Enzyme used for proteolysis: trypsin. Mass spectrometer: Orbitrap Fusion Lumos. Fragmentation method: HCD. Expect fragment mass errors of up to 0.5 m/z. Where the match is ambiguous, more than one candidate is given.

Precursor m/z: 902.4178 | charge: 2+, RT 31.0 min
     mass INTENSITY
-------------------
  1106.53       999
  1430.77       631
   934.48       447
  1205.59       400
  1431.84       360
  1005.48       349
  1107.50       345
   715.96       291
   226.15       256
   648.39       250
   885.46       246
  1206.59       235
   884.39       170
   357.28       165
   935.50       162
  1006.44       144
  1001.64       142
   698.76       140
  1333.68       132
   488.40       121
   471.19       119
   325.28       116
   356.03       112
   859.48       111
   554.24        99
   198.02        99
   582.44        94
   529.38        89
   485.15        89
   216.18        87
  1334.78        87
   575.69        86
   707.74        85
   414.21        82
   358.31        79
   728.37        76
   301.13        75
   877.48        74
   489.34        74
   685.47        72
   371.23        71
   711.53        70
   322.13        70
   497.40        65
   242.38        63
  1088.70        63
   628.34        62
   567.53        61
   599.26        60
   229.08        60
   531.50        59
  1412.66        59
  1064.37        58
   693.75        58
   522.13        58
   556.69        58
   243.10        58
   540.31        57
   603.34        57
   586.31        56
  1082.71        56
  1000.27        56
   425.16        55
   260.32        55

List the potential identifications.
SATNPQVTAGNDYYFR, probability 99%

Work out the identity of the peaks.
260.32 -> b3, 322.13 -> y2, 357.28 -> b4-NH3, 471.19 -> b5, 582.44 -> b6-NH3, 599.26 -> b6, 603.34 -> y10++, 648.39 -> y4, 715.96 -> y12++, 877.48 -> y6, 934.48 -> y7, 935.50 -> y7 13C, 1005.48 -> y8, 1006.44 -> y8 13C, 1106.53 -> y9, 1107.50 -> y9 13C, 1205.59 -> y10, 1206.59 -> y10 13C, 1333.68 -> y11, 1334.78 -> y11 13C, 1412.66 -> y12-H2O, 1430.77 -> y12, 1431.84 -> y12 13C

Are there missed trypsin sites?
Zero.

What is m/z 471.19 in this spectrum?
Ion b5 is the peak at m/z 471.19: the first 5 residues (SATNP), charge 1+.